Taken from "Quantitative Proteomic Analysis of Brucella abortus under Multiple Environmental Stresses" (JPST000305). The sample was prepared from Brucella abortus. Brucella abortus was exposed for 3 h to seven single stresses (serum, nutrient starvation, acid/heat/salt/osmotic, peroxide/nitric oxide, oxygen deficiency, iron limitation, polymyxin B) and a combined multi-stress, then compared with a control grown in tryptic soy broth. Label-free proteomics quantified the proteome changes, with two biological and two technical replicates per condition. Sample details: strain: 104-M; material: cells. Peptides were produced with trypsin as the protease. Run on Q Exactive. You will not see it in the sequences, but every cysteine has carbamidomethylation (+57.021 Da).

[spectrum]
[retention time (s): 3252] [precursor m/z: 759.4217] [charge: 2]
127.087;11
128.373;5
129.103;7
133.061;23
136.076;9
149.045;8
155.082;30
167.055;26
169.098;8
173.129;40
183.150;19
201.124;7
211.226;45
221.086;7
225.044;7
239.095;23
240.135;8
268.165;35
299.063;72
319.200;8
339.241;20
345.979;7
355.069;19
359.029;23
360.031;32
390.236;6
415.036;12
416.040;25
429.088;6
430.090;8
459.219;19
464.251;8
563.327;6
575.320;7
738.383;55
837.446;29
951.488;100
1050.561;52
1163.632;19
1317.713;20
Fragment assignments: y3 319.20, y4 390.24, y6 575.32, y7 738.38, y8 837.45, y9 951.49, y10 1050.56, y11 1163.63, y13 1317.71, b2 201.12, y1-18 129.10, b3-18 240.14, a2 173.13, int(GP-28) 127.09, int(GP) 155.08, int(GPL) 268.17, imm Y 136.08
Best hit: TVGPLVNVYNAATAK
Certainty: 0.99
Mods: none
Error: +2.6 ppm
Explained intensity: 51%
Cleavages seen: 9 of 14
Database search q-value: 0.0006
Taxon: Brucella abortus
Peptide ends: one end was not made by the enzyme
Order not fixed by the main ion series: T1-V2, G3-P4, N10-A11, T13-K15